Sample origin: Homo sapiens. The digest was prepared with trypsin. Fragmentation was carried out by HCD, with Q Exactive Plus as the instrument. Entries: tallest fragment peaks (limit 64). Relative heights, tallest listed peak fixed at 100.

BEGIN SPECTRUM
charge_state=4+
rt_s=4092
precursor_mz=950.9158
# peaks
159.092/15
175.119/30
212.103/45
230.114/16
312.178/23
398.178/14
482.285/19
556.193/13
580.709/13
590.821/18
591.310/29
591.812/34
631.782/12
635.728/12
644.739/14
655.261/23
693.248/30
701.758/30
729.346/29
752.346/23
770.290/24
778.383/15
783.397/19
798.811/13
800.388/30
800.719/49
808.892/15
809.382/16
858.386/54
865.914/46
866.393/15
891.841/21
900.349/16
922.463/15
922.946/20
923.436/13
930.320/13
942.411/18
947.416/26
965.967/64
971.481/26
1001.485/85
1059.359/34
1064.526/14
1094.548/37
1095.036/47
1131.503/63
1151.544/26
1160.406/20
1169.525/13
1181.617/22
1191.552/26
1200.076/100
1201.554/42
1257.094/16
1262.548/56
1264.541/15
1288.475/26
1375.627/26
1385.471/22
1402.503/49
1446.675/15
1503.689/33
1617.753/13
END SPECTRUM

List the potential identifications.
GNSHC(cam)VDC(cam)ETQNPNWASLNLGALMC(cam)IEC(cam)SGIHR
Confidence: confident

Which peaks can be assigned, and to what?
y(1) 175.119 | y(2) 312.178 | y(4) 482.285 | y(6) 729.346 | y(7) 858.386 | y(8) 971.481 | y(9) 1131.503 | y(10) 1262.548 | y(10)++ 631.782 | y(11) 1375.627 | y(12) 1446.675 | y(13) 1503.689 | y(13)++ 752.346 | y(14)++ 808.892 | y(15)++ 865.914 | y(16)++ 922.463 | y(17)++ 965.967 | y(18)++ 1001.485 | y(20)++ 1151.544 | y(21)++ 1200.076 | y(21)+++ 800.388 | y(22)++ 1257.094 | b(5) 556.193 | b(6) 655.261 | b(7) 770.290 | b(8) 930.320 | b(9) 1059.359 | b(10) 1160.406 | b(10)++ 580.709 | b(11) 1288.475 | b(11)++ 644.739 | b(12) 1402.503 | b(12)++ 701.758 | b(15)++ 900.349 | y(21)-NH3++ 1191.552 | b(11)-H2O++ 635.728 | b(12)-NH3 1385.471 | b(12)-NH3++ 693.248 | b(15)-NH3++ 891.841 | int. NP 212.103 | int. TQ 230.114 | immonium W 159.092 | y(21)+++ M+1 800.719

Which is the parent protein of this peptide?
Arf-GAP with GTPase, ANK repeat and PH domain-containing protein 1 (AGAP1, Q9UPQ3), residues 620 to 652.

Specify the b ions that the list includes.
b5, b6, b7, b8, b9, b10, b11, b12 and b15.

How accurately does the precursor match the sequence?
The expected m/z is 950.9168, making the error -1.1 ppm.